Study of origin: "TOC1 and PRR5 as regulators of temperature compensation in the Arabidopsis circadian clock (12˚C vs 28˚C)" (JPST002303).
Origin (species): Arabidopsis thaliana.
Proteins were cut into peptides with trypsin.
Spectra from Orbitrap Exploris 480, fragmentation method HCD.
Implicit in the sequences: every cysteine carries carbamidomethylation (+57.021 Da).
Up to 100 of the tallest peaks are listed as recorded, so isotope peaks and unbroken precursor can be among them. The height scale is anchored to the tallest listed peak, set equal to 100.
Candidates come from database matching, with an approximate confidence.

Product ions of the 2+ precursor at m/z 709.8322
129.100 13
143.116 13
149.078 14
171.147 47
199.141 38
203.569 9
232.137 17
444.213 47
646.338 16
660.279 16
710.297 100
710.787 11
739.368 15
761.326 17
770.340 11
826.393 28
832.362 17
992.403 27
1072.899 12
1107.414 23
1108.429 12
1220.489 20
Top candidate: VVIDCATTDPDGR, fairly confident, 90%
Modifications: only the fixed ones
Chemical formula: C57H95N17O23S
Calculated monoisotopic mass: 1417.6507 Da
Neutral mass: 1417.650 Da
Order taken from the database: I3-D4, C5-D9, P10-D11, G12-R13
Fragment ions: 232.14 [y2] | 444.21 [y4] | 992.40 [y9] | 199.14 [b2] | 171.15 [a2]